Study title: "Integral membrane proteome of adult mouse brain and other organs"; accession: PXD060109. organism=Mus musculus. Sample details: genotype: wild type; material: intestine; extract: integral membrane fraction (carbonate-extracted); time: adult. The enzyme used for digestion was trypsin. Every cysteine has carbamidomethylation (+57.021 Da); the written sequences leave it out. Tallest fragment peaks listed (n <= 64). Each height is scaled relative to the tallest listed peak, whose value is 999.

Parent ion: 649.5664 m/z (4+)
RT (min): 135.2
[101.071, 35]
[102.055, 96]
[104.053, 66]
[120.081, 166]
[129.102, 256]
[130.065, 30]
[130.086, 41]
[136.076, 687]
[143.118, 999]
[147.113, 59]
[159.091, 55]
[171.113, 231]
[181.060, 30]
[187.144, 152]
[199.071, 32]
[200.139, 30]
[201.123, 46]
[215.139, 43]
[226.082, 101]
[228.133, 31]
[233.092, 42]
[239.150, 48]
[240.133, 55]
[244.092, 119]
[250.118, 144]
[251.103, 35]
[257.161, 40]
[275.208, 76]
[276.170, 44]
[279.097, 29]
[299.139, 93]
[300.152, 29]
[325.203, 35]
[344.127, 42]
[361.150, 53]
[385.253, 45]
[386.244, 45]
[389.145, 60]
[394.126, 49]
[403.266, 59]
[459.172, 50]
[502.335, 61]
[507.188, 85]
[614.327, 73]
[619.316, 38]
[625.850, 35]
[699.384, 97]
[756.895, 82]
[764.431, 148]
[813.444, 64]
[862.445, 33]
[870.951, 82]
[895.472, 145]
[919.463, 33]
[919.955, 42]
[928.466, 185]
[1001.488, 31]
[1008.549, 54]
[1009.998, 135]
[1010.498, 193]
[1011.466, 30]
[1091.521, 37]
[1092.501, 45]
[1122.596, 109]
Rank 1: GIENYYDDLDFKNIMDFVQKK [99%]
Chemical formula: C118H175N27O37S; Intensity explained: 81%; Cleavages seen: 19 of 20; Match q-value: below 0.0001; Source protein: Tetraspanin-15 (Tspan15, F7BWT7); Residues: 131-151
Fragment matches: 147.11 [y1 +K], 275.21 [y2 +K], 403.27 [y3 +Q], 502.34 [y4 +V], 325.20 [y5^2+ +F], 764.43 [y6 +D], 895.47 [y7 +M], 1008.55 [y8 +I], 1122.60 [y9 +N], 625.85 [y10^2+ +K], 699.38 [y11^2+ +F], 756.90 [y12^2+ +D], 813.44 [y13^2+ +L], 870.95 [y14^2+ +D], 928.47 [y15^2+ +D], 619.32 [y15^3+], 1010.00 [y16^2+ +Y], 1091.52 [y17^2+ +Y], 171.11 [b2 +GI], 300.15 [b3 +E], 129.10 [y1-18], 130.09 [y1-17], 385.25 [y3-18], 386.24 [y3-17], 862.45 [y14-17^2+], 919.46 [y15-18^2+], 919.96 [y15-17^2+], 1001.49 [y16-17^2+], 143.12 [a2], 200.14 [int(NI-28)], 226.08 [int(EN-18)], 228.13 [int(NI)], 244.09 [int(EN)], 251.10 [int(YD-28)], 257.16 [int(QK)], 276.17 [int(FK)], 279.10 [int(YD)], 394.13 [int(YDD)], 459.17 [int(DDLD)], 101.07 [immonium Q], 102.06 [immonium E], 104.05 [immonium M], 120.08 [immonium F], 136.08 [immonium Y], 1010.50 [y16^2+ 13C]